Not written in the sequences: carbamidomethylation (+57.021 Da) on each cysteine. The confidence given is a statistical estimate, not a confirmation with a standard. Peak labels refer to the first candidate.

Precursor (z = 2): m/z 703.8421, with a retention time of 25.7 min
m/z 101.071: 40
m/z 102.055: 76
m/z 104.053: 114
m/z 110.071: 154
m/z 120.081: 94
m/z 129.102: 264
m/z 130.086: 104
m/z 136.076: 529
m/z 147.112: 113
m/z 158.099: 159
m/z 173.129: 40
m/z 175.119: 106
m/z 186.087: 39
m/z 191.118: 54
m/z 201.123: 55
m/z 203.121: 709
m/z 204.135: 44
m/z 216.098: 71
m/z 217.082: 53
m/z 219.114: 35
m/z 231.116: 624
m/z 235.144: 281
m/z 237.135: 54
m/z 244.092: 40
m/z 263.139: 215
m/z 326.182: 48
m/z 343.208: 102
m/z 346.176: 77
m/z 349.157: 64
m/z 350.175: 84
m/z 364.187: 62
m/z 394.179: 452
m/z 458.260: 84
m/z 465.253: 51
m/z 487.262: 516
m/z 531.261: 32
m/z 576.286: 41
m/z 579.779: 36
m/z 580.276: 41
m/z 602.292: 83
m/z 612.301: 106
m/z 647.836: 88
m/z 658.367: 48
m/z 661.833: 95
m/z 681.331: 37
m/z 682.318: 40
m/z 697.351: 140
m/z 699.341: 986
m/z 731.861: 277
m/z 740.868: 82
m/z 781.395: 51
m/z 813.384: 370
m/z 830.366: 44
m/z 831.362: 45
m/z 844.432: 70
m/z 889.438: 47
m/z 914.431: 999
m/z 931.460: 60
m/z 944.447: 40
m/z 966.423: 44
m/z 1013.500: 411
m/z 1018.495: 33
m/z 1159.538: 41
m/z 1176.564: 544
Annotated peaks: 914.431 (y9), 699.341 (y7), 203.121 (a2), 231.116 (b2), 1176.564 (y11), 136.076 (immonium Y), 487.262 (y5), 394.179 (b3), 1013.500 (y10), 813.384 (y8), 235.144 (internal-VY-CO), 263.139 (internal-VY), 104.053 (immonium M), 175.119 (y1), 343.208 (y3), 350.175 (y7^2+), 602.292 (y6), 346.176 (internal-YVT-H2O), 216.098 (internal-TN), 364.187 (internal-YVT), 201.123 (internal-VT), 326.182 (y3-NH3), 580.276 (y11-NH3^2+), 576.286 (b5-H2O), 1159.538 (y11-NH3), 682.318 (y7-NH3), 173.129 (internal-VT-CO), 681.331 (y7-H2O), 579.779 (y11-H2O^2+)
Peptide call: MVYVTNPDGSPAR [99%]
Chemical formula: C60H95N17O20S; Calculated mass: 1405.6660 Da; Mass error: +2.6 ppm; Matched intensity: 73%; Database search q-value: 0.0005; Organism: Bos taurus; Observed mass: 1405.670 Da; Order not fixed by the main ion series: M1-V2, G9-S10, P11-A12

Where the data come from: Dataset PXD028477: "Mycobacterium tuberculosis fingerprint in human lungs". Organisms in this study: Homo sapiens and Mycobacterium tuberculosis H37Rv. The sample: material: exhaled breath condensate; extract: total protein, trypsin digest. Protease: trypsin. The mass spectrometer was Q Exactive HF-X.